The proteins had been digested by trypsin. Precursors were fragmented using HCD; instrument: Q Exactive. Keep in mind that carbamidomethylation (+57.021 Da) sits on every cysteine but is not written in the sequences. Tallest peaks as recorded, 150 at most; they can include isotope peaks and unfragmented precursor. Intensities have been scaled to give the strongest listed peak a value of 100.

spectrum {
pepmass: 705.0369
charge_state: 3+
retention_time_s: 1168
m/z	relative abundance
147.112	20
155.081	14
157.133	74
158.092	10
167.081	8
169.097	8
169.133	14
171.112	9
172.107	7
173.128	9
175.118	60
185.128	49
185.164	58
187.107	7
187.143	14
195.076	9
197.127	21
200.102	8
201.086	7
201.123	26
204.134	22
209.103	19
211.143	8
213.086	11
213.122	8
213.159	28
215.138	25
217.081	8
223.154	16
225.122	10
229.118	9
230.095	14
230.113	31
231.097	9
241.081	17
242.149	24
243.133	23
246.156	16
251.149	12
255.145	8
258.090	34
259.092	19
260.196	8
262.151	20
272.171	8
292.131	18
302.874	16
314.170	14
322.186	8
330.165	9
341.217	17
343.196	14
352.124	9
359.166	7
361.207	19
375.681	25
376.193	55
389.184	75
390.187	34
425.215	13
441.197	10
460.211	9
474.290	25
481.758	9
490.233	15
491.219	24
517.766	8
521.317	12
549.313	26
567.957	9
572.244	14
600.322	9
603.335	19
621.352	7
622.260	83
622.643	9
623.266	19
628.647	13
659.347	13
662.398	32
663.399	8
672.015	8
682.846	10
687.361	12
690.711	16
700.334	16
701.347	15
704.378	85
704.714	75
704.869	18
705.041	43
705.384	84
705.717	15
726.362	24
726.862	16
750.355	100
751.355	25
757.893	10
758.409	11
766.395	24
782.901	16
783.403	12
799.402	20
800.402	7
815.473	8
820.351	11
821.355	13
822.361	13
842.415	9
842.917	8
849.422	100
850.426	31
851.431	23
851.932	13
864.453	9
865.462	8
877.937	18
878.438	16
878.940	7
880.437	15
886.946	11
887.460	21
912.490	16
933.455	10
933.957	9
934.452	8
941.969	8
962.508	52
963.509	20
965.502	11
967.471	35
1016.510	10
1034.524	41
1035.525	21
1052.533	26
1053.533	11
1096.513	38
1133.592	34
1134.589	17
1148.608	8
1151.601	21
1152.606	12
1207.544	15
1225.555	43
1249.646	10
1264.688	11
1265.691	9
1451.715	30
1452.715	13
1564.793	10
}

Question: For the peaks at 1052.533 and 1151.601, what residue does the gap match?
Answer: The separation is 99.068, consistent with valine (V) at residue mass 99.068.

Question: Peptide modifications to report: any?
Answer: Nope.

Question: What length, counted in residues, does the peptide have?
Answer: It has 19 residues.

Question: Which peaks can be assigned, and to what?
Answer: 158.092: y1-NH3 | 169.097: internal SV-H2O | 172.107: internal QA-CO | 173.128: internal IS-CO | 175.118: y1 | 185.164: a2 | 187.107: internal SV | 200.102: internal QA | 201.123: internal IS | 209.103: internal AH | 213.159: b2 | 217.081: internal DT | 223.154: internal HI-CO | 242.149: internal LQ | 251.149: internal HI | 262.151: y2 | 322.186: internal AHI | 341.217: b3 | 359.166: y3-NH3 | 375.681: y6++ | 376.193: y3 | 425.215: y7++ | 481.758: y8++ | 491.219: y4 | 517.766: b10-H2O++ | 521.317: a5 | 549.313: b5 | 622.260: y5 | 623.266: y5 isotope | 662.398: b6 | 663.399: b6 isotope | 672.015: y18+++ | 682.846: y12++ | 705.041: prec+++ | 726.362: y13++ | 726.862: y13++ isotope | 750.355: y6 | 751.355: y6 isotope | 782.901: y14++ | 783.403: y14++ isotope | 849.422: y7 | 850.426: y7 isotope | 851.431: y7 2nd isotope | 864.453: b8 | 865.462: b8 isotope | 877.937: y16-H2O++ | 878.438: y16-H2O++ isotope | 878.940: y16-H2O++ 2nd isotope | 886.946: y16++ | 941.969: y17-H2O++ | 962.508: y8 | 963.509: y8 isotope | 965.502: b9 | 1034.524: b10-H2O | 1035.525: b10-H2O isotope | 1052.533: b10 | 1053.533: b10 isotope | 1133.592: b11-H2O | 1134.589: b11-H2O isotope | 1148.608: y10 | 1151.601: b11 | 1152.606: b11 isotope | 1249.646: y11 | 1264.688: b12 | 1265.691: b12 isotope | 1451.715: y13 | 1452.715: y13 isotope | 1564.793: y14

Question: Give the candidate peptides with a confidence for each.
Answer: {"VLQAHISDTSVIVKMDNSR": "99%"}